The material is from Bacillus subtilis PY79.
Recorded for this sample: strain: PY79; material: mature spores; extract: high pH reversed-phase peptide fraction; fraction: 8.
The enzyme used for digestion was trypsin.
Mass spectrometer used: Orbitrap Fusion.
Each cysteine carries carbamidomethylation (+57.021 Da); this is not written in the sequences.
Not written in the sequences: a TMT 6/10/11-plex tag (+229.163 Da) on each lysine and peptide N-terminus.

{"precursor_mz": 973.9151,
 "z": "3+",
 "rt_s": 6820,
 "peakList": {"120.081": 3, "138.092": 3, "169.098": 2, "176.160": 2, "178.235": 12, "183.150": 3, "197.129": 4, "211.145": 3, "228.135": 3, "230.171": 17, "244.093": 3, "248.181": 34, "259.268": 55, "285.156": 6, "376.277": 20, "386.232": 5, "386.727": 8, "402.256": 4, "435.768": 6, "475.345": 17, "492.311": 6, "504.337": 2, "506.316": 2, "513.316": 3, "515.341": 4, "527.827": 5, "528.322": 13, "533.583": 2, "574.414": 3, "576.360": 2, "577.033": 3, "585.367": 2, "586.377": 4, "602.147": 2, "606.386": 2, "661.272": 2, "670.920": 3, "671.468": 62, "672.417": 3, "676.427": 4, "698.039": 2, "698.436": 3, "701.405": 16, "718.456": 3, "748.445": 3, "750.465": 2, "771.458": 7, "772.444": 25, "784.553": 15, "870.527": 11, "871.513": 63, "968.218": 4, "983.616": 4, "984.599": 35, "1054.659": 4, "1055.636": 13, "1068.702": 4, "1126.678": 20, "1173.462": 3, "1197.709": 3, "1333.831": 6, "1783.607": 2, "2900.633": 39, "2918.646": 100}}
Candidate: TALAN[Deamidated]AVIAAAANIDQLGNIIPVVK
Reliability: 0.99
Calculated monoisotopic mass: 2918.7210 Da
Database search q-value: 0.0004
Protein match: Flavohemoprotein (hmp, P49852)
Protein's organism: Bacillus subtilis
Residues the ladder does not order: T1-A2, A12-L17, G18-I20
Interpreted peaks:
int(IP-CO) 183.150
int(PV) 197.129
int(IP) 211.145
int(NI) 228.135
tag ion 230.171
int(DQ) 244.093
int(LGN) 285.156
y1 376.277
b2 402.256
y2 475.345
b3 515.341
y3 574.414
b4 586.377
y4 671.468
b5 701.405
b6 772.444
y5 784.553
b7 871.513
b8 984.599
b9 1055.636
y8 1068.702
b10 1126.678
b11 1197.709